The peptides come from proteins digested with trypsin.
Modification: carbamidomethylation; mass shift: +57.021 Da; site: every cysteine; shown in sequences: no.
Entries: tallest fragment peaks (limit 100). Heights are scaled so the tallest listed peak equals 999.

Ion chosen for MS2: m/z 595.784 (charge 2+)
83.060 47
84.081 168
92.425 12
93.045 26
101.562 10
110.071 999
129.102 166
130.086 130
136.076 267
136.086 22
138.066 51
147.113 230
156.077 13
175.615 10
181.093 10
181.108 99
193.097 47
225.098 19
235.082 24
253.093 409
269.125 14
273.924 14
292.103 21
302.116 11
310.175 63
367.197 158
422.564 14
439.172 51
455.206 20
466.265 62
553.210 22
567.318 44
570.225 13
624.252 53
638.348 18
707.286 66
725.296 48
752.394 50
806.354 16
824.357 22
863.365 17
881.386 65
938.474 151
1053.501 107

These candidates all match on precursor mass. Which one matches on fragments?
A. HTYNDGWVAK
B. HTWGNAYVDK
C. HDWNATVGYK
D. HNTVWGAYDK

Answer: C

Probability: 0.99
Explained peaks: immonium H 110.07; b2+ 253.09; immonium Y 136.08; y1+ 147.11; immonium K-NH3 84.08; y1-H2O+ 129.10; y3+ 367.20; y8+ 938.47; y1-NH3+ 130.09; y9+ 1053.50; b6-H2O+ 707.29; b8+ 881.39; y2+ 310.18; y4+ 466.27; b5+ 624.25; b3+ 439.17; y7+ 752.39; b6+ 725.30; y5+ 567.32; b2-H2O+ 235.08; b4+ 553.21; a2+ 225.10; y6+ 638.35; b7-H2O+ 806.35; internal DW 302.12